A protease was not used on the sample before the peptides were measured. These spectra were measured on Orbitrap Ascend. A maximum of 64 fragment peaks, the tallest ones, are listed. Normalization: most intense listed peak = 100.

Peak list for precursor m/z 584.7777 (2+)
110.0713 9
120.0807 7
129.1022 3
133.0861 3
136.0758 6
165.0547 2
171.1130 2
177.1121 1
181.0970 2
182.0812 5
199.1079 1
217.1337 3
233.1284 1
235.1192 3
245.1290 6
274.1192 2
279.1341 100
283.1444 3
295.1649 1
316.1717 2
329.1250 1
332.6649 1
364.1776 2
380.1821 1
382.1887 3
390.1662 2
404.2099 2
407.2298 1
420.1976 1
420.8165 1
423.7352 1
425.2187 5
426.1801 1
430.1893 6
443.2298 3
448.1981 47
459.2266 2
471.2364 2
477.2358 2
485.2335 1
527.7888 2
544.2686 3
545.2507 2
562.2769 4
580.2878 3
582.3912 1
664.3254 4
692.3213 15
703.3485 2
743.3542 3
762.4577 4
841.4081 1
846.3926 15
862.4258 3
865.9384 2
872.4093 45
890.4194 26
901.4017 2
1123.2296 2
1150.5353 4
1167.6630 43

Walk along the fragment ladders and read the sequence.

A precursor at m/z 584.7777 with charge 2+ means a neutral mass of 1167.541 Da.

We read the y series from the C-terminus, starting from water plus a proton (19.018):
y1 182.0812: +163.0634 = Y
y2 279.1341: +97.0529 = P
y3 380.1821: +101.0480 = T
y4 477.2358: +97.0537 = P
Difference between MH+ and the last y ion: 691.31 = a gap (residues unknown)

b series, N-terminal residue first, counted from a proton (1.007):
b? 448.1981: +447.1908 = a gap (residues unknown)
b? 545.2507: +97.0526 = P
b? 692.3213: +147.0706 = F
b? 890.4194: +198.0981 = maybe P + T; order not shown
Last b -> MH+ - H2O (whole peptide): 260.12 = maybe L/I + M(+15.99), or P + Y; order not shown

Partial sequence: [gap 447.1908]PFPTPY.

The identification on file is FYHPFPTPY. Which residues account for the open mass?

447.1908: FYH, 447.191 by calculation
Total: 1167.539 Da calculated, 1167.541 Da from the precursor.

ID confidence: 0.99
Fragment assignments:
182.0812 y1
279.1341 y2
380.1821 y3
477.2358 y4
448.1981 b3
545.2507 b4
692.3213 b5
890.4194 b7
459.2266 y4-18
703.3485 y6-18
430.1893 b3-18
872.4093 b7-18
485.2335 b8-18^2
283.1444 a2
664.3254 a5
862.4258 a7
171.1130 PT-28 internal
181.0970 PT-18 internal
199.1079 PT internal
217.1337 PF-28 internal
235.1192 HP internal
245.1290 PF internal
382.1887 HPF internal
443.2298 PFPT internal
110.0713 Imm-H
120.0807 Imm-F
136.0758 Imm-Y